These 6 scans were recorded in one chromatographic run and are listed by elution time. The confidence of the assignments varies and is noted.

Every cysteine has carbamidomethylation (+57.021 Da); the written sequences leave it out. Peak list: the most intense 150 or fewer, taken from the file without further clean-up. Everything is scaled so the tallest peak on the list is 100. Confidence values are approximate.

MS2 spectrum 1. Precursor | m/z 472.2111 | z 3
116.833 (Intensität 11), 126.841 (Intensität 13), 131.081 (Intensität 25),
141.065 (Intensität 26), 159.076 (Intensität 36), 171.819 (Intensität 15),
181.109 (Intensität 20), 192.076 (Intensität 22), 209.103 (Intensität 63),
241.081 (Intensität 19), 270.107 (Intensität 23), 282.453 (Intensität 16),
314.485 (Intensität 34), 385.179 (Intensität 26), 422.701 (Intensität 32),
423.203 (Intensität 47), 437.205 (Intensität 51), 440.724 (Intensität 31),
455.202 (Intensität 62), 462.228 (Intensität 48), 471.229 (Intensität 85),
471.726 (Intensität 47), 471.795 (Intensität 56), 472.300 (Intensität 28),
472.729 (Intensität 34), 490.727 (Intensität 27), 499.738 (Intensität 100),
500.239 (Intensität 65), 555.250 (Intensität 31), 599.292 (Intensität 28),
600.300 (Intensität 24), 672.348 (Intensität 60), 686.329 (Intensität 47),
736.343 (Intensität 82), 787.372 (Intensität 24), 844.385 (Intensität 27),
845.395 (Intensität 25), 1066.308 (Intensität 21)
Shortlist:
#1 GTEEGPGTSHTEGR | confident
Modified residues: none; Theoretical neutral mass: 1413.6120 Da; Precursor mass error: -0.4 ppm; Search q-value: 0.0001; Protein match: Tight junction-associated protein 1 (TJAP1, Q5JTD0)
Explained peaks:
- 131.081: a2+
- 141.065: b2-H2O+
- 159.076: b2+
- 270.107: b3-H2O+
- 385.179: y7-H2O++
- 422.701: y8++
- 462.228: y4+
- 490.727: y10-H2O++
- 499.738: y10++
- 500.239: y10++ isotope
- 555.250: y11-H2O++
- 599.292: y5+
- 686.329: y6+
- 787.372: y7+
- 844.385: y8+
- 845.395: y8+ isotope

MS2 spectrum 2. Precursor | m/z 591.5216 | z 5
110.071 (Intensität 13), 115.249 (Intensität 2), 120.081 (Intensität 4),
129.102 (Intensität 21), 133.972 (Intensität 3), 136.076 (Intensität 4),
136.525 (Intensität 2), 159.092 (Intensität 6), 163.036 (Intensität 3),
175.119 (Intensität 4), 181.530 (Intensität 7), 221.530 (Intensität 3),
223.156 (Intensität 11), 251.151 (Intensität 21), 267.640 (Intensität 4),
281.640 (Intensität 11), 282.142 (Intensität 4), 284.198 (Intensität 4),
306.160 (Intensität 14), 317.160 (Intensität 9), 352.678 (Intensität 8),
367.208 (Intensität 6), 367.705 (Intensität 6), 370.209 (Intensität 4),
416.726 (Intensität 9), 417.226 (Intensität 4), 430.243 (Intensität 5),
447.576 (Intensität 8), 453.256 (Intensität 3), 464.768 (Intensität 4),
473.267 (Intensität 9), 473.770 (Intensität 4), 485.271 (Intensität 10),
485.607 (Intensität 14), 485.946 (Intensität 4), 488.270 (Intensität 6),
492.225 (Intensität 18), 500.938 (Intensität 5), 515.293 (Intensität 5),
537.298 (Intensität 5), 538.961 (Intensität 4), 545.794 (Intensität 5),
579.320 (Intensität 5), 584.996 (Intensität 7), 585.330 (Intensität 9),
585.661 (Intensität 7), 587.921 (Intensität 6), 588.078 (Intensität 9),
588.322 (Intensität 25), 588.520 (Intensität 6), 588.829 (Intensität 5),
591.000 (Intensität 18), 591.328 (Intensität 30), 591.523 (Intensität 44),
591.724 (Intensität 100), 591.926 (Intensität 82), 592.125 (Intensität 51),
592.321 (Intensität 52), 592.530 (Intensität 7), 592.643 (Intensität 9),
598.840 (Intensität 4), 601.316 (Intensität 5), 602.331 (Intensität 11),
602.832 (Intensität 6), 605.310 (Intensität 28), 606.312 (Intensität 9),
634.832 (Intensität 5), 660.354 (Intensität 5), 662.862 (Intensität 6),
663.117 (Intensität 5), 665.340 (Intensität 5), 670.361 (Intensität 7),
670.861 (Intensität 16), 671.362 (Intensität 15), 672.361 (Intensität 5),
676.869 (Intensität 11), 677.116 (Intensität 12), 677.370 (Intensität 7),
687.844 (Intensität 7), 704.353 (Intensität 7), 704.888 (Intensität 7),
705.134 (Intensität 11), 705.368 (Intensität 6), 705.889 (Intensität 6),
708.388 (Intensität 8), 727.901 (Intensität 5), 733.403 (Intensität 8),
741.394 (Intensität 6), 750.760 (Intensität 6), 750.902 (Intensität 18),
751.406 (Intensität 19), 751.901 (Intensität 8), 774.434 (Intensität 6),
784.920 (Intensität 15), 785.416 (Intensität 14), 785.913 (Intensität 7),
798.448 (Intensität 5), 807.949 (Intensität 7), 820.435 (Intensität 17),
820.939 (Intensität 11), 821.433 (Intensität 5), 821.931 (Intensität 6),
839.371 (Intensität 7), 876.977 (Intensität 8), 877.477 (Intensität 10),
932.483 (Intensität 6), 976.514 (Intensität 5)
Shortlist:
#1 HLSSHAAKLGAQLADLHLDNKKLGEMR | confident
Modified residues: none; Theoretical neutral mass: 2952.5716 Da; Precursor mass error: +0.0 ppm; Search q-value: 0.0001; Protein match: Ketosamine-3-kinase (FN3KRP, Q9HA64)
Explained peaks:
- 110.071: H immonium
- 175.119: y1+
- 223.156: a2+
- 251.151: b2+
- 281.640: b5++
- 282.142: b5++ isotope
- 306.160: y2+
- 317.160: b6++
- 352.678: b7++
- 367.208: y6++
- 370.209: internal LGAQ
- 416.726: b8++
- 417.226: b8++ isotope
- 447.576: y11+++
- 473.267: b9++
- 473.770: b9++ isotope
- 485.271: y12+++
- 485.607: y12+++ isotope
- 488.270: y8++
- 492.225: y4+
- 500.938: b15+++
- 537.298: b11++
- 545.794: y9++
- 587.921: precursor-H2O^5
- 591.523: precursor^5
- 591.724: precursor^5 isotope
- 591.926: precursor^5 2nd isotope
- 592.125: precursor^5 3rd isotope
- 602.331: y10++
- 602.832: y10++ isotope
- 605.310: y5+
- 606.312: y5+ isotope
- 660.354: b19+++
- 670.361: y18+++
- 670.861: y11++
- 671.362: y11++ isotope
- 704.353: b7+
- 733.403: y6+
- 750.760: y20+++
- 750.902: b15++
- 751.406: b15++ isotope
- 751.901: b15++ 2nd isotope
- 774.434: y21+++
- 784.920: y13++
- 785.416: y13++ isotope
- 785.913: y13++ 2nd isotope
- 820.435: y14++
- 820.939: y14++ isotope
- 821.433: y14++ 2nd isotope
- 821.931: y14++ 3rd isotope
- 876.977: y15++
- 877.477: y15++ isotope

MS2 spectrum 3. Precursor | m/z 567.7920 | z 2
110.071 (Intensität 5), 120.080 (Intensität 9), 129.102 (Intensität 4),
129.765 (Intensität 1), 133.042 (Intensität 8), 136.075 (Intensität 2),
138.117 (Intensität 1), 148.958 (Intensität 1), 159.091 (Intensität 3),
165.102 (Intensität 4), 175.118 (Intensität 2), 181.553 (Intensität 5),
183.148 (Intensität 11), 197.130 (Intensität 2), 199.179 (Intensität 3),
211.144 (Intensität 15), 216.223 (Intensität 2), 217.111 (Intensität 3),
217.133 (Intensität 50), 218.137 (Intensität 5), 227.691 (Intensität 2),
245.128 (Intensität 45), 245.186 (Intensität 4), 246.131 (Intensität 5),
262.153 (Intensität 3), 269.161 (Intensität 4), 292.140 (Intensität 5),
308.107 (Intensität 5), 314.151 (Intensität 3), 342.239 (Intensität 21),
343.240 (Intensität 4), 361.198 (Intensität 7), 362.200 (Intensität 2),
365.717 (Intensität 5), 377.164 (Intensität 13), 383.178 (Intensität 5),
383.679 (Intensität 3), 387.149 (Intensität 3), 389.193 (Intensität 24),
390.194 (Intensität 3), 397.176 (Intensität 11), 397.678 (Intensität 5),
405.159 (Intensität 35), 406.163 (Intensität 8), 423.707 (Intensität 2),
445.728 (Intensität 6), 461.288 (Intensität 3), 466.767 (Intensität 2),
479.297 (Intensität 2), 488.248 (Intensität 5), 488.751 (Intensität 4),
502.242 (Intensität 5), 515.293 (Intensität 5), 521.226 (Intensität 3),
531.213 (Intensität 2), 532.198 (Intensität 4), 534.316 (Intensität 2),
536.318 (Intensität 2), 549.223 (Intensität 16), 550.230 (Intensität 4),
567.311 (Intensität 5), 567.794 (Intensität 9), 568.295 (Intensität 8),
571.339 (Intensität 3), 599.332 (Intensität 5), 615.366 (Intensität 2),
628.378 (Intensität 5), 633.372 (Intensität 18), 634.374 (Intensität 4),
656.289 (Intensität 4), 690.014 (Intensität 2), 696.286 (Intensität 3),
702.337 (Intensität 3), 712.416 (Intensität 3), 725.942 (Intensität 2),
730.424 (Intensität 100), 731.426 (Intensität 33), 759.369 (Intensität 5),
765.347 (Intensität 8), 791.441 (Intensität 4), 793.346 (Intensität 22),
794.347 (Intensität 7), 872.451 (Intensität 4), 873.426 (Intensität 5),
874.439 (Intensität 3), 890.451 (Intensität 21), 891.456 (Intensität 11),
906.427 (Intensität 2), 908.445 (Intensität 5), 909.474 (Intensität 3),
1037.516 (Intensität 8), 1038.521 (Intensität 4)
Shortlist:
#1 PFCPPGHPLL | probable
Modified residues: only the fixed ones; Theoretical neutral mass: 1133.5692 Da; Precursor mass error: +0.2 ppm
Explained peaks:
- 110.071: H immonium
- 120.080: F immonium
- 133.042: C(cam) immonium
- 183.148: internal PL-CO
- 211.144: internal PL
- 217.133: a2+
- 218.137: a2+ isotope
- 245.128: b2+
- 245.186: y2+
- 246.131: b2+ isotope
- 292.140: internal PGH
- 308.107: internal FC
- 342.239: y3+
- 343.240: y3+ isotope
- 365.717: y7++
- 377.164: a3+
- 387.149: b3-H2O+
- 389.193: internal PPGH
- 390.194: internal PPGH isotope
- 397.176: b7++
- 397.678: b7++ isotope
- 405.159: b3+
- 406.163: b3+ isotope
- 445.728: y8++
- 461.288: y4-H2O+
- 479.297: y4+
- 502.242: b9++
- 536.318: y5+
- 567.794: precursor++
- 568.295: precursor++ isotope
- 599.332: internal PPGHPL
- 633.372: y6+
- 634.374: y6+ isotope
- 656.289: b6+
- 730.424: y7+
- 731.426: y7+ isotope
- 765.347: a7+
- 793.346: b7+
- 794.347: b7+ isotope
- 890.451: y8+
- 891.456: y8+ isotope
- 1037.516: y9+
- 1038.521: y9+ isotope

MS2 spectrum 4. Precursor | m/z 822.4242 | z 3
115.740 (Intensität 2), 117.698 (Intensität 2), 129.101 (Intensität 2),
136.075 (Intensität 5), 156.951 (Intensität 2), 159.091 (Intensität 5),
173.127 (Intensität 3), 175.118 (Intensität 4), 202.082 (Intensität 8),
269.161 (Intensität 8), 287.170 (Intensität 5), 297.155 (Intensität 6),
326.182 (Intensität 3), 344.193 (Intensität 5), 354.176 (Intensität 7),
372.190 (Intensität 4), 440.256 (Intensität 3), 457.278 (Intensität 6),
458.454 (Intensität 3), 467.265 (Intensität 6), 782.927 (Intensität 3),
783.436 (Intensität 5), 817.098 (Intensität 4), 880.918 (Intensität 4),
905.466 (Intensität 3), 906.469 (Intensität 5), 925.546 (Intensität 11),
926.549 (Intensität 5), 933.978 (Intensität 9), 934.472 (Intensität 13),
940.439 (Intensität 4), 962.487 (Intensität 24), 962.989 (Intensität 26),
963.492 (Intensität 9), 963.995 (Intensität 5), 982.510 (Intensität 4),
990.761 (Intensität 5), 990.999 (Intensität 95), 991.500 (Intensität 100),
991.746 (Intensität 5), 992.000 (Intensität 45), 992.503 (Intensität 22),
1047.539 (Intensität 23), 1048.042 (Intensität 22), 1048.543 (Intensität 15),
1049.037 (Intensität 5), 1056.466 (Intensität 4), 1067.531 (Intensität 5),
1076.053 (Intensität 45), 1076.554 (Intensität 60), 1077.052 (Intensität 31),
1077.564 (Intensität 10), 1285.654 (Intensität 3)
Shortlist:
#1 GGSLGLGGGGGMGPREAEPGELGIALR | probable
Modified residues: none; Theoretical neutral mass: 2464.2493 Da; Precursor mass error: +0.6 ppm; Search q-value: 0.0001; Protein match: Ephrin-B3 (EFNB3, Q15768)
Explained peaks:
- 175.118: y1+
- 202.082: b3+
- 297.155: b4-H2O+
- 344.193: a5+
- 354.176: b5-H2O+
- 372.190: b5+
- 467.265: b6-H2O+
- 782.927: y15++
- 905.466: y18++
- 925.546: y9+
- 926.549: y9+ isotope
- 933.978: y19++
- 934.472: y19++ isotope
- 962.487: y20++
- 962.989: y20++ isotope
- 963.492: y20++ 2nd isotope
- 963.995: y20++ 3rd isotope
- 990.999: y21++
- 991.500: y21++ isotope
- 992.000: y21++ 2nd isotope
- 992.503: y21++ 3rd isotope
- 1047.539: y22++
- 1048.042: y22++ isotope
- 1048.543: y22++ 2nd isotope
- 1049.037: y22++ 3rd isotope
- 1067.531: y23-NH3++
- 1076.053: y23++
- 1076.554: y23++ isotope
- 1077.052: y23++ 2nd isotope

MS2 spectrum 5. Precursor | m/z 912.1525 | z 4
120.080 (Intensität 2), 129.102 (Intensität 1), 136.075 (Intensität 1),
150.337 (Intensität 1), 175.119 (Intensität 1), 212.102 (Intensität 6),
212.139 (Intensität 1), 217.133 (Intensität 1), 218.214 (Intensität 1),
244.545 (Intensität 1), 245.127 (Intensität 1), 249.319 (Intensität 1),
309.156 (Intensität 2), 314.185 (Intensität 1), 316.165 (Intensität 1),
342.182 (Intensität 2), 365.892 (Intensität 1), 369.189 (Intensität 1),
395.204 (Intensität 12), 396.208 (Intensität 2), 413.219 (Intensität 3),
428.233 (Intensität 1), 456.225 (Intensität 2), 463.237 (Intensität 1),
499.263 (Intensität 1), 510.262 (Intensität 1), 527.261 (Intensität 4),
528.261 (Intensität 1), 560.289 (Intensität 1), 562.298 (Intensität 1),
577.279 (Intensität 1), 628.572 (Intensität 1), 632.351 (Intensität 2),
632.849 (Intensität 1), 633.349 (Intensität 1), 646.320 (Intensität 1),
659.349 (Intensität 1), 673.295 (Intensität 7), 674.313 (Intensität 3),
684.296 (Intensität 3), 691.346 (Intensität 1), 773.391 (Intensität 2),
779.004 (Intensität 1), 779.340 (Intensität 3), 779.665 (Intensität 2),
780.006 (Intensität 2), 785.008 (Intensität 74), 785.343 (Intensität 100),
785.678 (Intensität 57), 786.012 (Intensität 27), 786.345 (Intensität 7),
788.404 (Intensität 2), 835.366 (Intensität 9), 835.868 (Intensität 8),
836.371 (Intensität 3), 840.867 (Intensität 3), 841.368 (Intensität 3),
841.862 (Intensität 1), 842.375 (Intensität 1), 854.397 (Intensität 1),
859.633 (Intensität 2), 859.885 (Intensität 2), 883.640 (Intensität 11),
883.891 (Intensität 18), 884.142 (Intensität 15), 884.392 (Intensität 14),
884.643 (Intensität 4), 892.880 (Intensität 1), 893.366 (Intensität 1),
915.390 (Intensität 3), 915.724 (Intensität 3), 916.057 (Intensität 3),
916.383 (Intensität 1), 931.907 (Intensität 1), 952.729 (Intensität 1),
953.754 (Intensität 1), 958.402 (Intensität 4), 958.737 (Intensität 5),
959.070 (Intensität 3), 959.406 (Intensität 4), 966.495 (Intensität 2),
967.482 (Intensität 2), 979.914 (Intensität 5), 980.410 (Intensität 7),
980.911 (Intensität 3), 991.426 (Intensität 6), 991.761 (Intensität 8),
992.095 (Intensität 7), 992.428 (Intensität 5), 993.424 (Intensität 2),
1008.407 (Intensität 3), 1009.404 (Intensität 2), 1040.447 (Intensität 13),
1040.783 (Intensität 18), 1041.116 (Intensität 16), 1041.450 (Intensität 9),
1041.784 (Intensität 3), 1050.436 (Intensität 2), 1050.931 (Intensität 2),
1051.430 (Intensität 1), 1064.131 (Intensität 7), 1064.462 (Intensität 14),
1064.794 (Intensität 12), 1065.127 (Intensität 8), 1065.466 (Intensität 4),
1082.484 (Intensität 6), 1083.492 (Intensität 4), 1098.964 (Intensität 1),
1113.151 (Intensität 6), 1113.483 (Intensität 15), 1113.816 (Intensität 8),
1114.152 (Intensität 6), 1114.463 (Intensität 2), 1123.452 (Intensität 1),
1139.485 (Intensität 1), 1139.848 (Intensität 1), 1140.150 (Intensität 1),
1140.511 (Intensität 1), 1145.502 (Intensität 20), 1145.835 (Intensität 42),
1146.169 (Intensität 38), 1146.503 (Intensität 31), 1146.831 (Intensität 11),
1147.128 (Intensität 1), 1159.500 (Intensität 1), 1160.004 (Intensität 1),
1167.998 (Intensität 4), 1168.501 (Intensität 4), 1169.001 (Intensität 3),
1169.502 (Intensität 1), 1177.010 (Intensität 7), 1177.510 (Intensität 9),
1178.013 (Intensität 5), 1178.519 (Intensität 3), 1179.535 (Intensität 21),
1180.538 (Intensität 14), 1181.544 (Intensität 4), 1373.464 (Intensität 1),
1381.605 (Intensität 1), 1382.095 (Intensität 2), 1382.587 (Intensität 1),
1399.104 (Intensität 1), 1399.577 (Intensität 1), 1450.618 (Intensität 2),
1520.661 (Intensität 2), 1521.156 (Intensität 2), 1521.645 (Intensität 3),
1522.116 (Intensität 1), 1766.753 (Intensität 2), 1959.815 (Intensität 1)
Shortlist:
#1 GGPPFAFVEFEDPRDAEDAVYGRDGYDYDGYR | confident
Modified residues: none; Theoretical neutral mass: 3644.5757 Da; Precursor mass error: +1.4 ppm; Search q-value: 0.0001; Protein match: Serine/arginine-rich splicing factor 1 (SRSF1, Q07955)
Explained peaks:
- 120.080: F immonium
- 136.075: Y immonium
- 175.119: y1+
- 212.102: b3+
- 217.133: internal PF-CO
- 245.127: internal PF
- 309.156: b4+
- 316.165: internal PFA
- 342.182: internal PPF
- 369.189: internal DPR
- 395.204: y3+
- 396.208: y3+ isotope
- 413.219: internal PPFA
- 428.233: a5+
- 456.225: b5+
- 463.237: internal PFAF
- 499.263: a6+
- 527.261: b6+
- 528.261: b6+ isotope
- 560.289: internal PPFAF
- 673.295: y5+
- 684.296: internal PRDAED
- 691.346: internal PFAFVE
- 773.391: b8+
- 785.008: y20+++
- 785.343: y20+++ isotope
- 785.678: y20+++ 2nd isotope
- 786.012: y20+++ 3rd isotope
- 835.366: y14++
- 835.868: y14++ isotope
- 836.371: y14++ 2nd isotope
- 883.640: y30++++
- 883.891: y30++++ isotope
- 884.142: y30++++ 2nd isotope
- 884.392: y30++++ 3rd isotope
- 892.880: y15++
- 915.390: y23+++
- 915.724: y23+++ isotope
- 916.057: y23+++ 2nd isotope
- 916.383: y23+++ 3rd isotope
- 958.402: y24+++
- 958.737: y24+++ isotope
- 959.070: y24+++ 2nd isotope
- 959.406: y24+++ 3rd isotope
- 991.426: y25+++
- 991.761: y25+++ isotope
- 992.095: y25+++ 2nd isotope
- 992.428: y25+++ 3rd isotope
- 1008.407: y8+
- 1009.404: y8+ isotope
- 1040.447: y26+++
- 1040.783: y26+++ isotope
- 1041.116: y26+++ 2nd isotope
- 1041.450: y26+++ 3rd isotope
- 1050.436: y18++
- 1050.931: y18++ isotope
- 1051.430: y18++ 2nd isotope
- 1064.131: y27+++
- 1064.462: y27+++ isotope
- 1064.794: y27+++ 2nd isotope
- 1065.127: y27+++ 3rd isotope
- 1113.151: y28+++
- 1113.483: y28+++ isotope
- 1113.816: y28+++ 2nd isotope
- 1114.152: y28+++ 3rd isotope
- 1145.502: y29+++
- 1145.835: y29+++ isotope
- 1146.169: y29+++ 2nd isotope
- 1146.503: y29+++ 3rd isotope
- 1167.998: y20-H2O++
- 1168.501: y20-H2O++ isotope
- 1169.001: y20-H2O++ 2nd isotope
- 1169.502: y20-H2O++ 3rd isotope
- 1177.010: y20++
- 1177.510: y20++ isotope
- 1178.013: y20++ 2nd isotope
- 1178.519: y20++ 3rd isotope
- 1766.753: y15-H2O+

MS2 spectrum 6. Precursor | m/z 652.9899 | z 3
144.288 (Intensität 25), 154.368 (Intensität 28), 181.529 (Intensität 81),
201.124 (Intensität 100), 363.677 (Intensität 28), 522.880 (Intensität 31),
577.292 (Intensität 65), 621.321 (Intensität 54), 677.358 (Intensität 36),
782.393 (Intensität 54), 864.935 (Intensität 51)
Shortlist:
#1 DIPDYLCGKISFELMR | possible
Explained peaks:
- 201.124: a2+
- 677.358: y11++
- 782.393: y6+
- 864.935: y14++

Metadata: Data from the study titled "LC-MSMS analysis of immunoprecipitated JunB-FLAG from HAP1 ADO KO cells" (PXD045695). The sample originates from Homo sapiens. The study asks whether N-terminal cysteine proteins are acetylated by NatA or oxidised by the oxygen-sensing enzyme ADO. Here, FLAG-tagged JunB was immunoprecipitated from ADO knockout HAP1 cells treated with control siRNA or siRNA against NAA10 or NAA20, with two biological replicates each. The JunB N-terminal acetylation status was then determined by LC-MS/MS. Flag-Trap immunoprecipitation of JUNB-FLAG, on-bead reduction (DTT), alkylation (chloroacetamide), overnight Arg-C digestion, C18 desalting; nanoLC (Ultimate 3000, EASY-spray) coupled to Orbitrap Eclipse, label-free DDA. Sample details: strain: HAP1; material: cells; genotype: ADO knockout, transfected with JUNB-FLAG plasmid; health: chronic myelogenous leukemia derived cell line; treatment: non-targeting control siRNA; dose: 25 nM siRNA; medium: IMDM; extract: JUNB-FLAG immunoprecipitation (Flag-Trap), Arg-C digest. Acquired on Orbitrap Eclipse with HCD.